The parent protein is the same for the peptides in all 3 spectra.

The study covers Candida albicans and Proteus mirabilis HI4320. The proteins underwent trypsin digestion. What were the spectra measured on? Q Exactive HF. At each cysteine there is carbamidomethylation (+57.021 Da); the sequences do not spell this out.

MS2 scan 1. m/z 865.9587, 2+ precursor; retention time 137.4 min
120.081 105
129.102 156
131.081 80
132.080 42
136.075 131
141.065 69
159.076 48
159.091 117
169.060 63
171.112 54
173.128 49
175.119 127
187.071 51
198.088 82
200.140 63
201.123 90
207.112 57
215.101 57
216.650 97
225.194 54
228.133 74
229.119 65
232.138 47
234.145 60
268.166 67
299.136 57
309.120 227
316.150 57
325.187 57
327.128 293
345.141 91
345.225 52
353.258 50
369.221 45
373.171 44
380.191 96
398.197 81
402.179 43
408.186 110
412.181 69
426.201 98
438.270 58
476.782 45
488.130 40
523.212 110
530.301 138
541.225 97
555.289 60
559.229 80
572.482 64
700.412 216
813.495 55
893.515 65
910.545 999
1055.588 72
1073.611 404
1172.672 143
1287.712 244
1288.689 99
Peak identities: Y immonium at 136.075, a2+ at 159.076, b2-H2O+ at 169.060, internal-IG at 171.112, internal-TV-CO at 173.128, y1+ at 175.119, b2+ at 187.071, internal-TV at 201.123, internal-VD at 215.101, internal-GIG at 228.133, y2+ at 232.138, internal-PIG at 268.166, internal-TVD at 316.150, b4-H2O+ at 327.128, b4+ at 345.141, y3+ at 345.225, internal-GTVD at 373.171, b5-H2O+ at 426.201, internal-PIGIG at 438.270, y5+ at 530.301, b6-H2O+ at 541.225, b6+ at 559.229, y7+ at 700.412, y8+ at 813.495, y9-NH3+ at 893.515, y9+ at 910.545, y10+ at 1073.611, y11+ at 1172.672, y12+ at 1287.712
What it could be:
#1 EGGTVDVYPIGIGQLGR - 99%

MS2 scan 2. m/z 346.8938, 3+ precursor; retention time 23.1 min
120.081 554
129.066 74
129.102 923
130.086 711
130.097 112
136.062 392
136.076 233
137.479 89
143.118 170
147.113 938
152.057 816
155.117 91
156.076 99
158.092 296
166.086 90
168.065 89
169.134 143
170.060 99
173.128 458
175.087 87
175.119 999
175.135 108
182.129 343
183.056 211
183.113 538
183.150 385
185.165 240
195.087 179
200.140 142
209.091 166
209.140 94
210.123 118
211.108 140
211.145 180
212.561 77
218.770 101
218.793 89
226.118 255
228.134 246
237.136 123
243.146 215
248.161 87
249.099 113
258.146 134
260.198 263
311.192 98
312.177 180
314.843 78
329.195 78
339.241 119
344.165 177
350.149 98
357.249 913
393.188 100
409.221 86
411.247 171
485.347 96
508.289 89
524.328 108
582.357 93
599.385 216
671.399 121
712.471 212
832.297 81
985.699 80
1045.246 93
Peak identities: y1-H2O+ at 129.102, y1-NH3+ at 130.086, y1+ at 147.113, a2+ at 200.140, b2-H2O+ at 210.123, b2-NH3+ at 211.108, b2+ at 228.134, y2+ at 260.198, y3-H2O+ at 339.241, y3+ at 357.249, y4+ at 485.347, y5-NH3+ at 582.357, y5+ at 599.385, y6+ at 712.471
What it could be:
#1 VQVINKPIK - 99%

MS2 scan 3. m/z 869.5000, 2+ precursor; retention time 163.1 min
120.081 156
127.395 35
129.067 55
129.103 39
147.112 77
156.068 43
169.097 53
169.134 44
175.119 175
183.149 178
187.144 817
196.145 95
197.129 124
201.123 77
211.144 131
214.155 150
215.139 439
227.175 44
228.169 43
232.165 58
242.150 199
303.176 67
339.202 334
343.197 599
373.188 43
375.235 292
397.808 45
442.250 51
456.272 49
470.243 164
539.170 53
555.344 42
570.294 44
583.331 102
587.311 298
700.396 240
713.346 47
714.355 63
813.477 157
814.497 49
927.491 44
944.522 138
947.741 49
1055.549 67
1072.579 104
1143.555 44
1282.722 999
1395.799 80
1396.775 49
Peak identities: y1+ at 175.119, internal-IP-CO at 183.149, a2+ at 187.144, b2-H2O+ at 197.129, internal-TV at 201.123, internal-IP at 211.144, internal-LQ-CO at 214.155, b2+ at 215.139, internal-IL at 227.175, internal-LQ at 242.150, internal-QIP at 339.202, b3+ at 343.197, internal-LQM at 373.188, y3+ at 375.235, internal-PLQM at 470.243, y5-NH3+ at 570.294, y5+ at 587.311, y6+ at 700.396, y7+ at 813.477, y8-NH3+ at 927.491, y8+ at 944.522, y9-NH3+ at 1055.549, y9+ at 1072.579, y11+ at 1282.722, y12+ at 1395.799
What it could be:
#1 TLQIPLQMILPDTVR - 99%

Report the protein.
Peptidoglycan-binding protein (PMI1410, B4EX45, Proteus mirabilis).

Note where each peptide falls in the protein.
TLQIPLQMILPDTVR (81-95), EGGTVDVYPIGIGQLGR (113-129), VQVINKPIK (230-238).

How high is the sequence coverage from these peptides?
The protein has 305 residues and they cover 41 of them (13%).